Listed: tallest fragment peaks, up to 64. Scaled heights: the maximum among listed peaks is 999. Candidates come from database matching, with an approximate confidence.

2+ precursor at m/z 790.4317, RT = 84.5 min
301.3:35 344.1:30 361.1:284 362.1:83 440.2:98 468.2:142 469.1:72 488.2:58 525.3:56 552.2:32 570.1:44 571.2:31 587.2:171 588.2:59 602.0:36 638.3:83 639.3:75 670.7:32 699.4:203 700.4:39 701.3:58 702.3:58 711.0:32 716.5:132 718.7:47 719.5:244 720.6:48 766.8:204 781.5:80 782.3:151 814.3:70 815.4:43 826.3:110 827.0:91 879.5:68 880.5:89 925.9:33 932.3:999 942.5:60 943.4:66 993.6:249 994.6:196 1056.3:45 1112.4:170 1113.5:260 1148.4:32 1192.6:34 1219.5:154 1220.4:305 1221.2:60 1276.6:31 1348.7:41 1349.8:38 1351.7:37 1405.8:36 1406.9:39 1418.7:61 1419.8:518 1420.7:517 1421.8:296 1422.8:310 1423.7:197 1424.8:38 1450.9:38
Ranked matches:
- [+304.2071]-YGLQLNPEWR, probability 99%
Calculated mass: 1578.8479 Da | Mass error: +0.6 ppm | Backbone bonds with an ion: 8 of 9 | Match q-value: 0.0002
Fragment ions: {"y2 +WR": 361.1, "y4 +PE": 587.2, "y5 +N": 701.3, "y6 +L": 814.3, "y7 +Q": 942.5, "y9 +GL": 1112.4, "b1 +[+304.2071]-Y": 468.2, "b2 +G": 525.3, "b3 +L": 638.3, "b5 +QL": 879.5, "b6 +N": 993.6, "b8 +PE": 1219.5, "b9 +W": 1405.8, "y2-NH3": 344.1, "y4-NH3": 570.1, "a1": 440.2, "p-H2O^2": 781.5, "p-NH3^2": 782.3, "y2 iso1": 362.1, "y4 iso1": 588.2, "y6 iso1": 815.4, "b6 iso1": 994.6, "b9 iso1": 1406.9}

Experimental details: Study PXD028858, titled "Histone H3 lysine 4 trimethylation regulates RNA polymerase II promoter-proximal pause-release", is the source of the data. Organism: Mus musculus. Sample conditions: strain: E14 embryonic stem cells, DPY30-mAID; material: cells; extract: immunoprecipitate; mixed conditions: vehicle (DMSO) 0 h and auxin 8 h; anti-RNA polymerase II and IgG control pull-downs. Peptides were generated by digestion with trypsin. These are CID spectra acquired on Orbitrap Fusion Lumos. Low-resolution MS/MS; allow 0.5 m/z on fragment masses.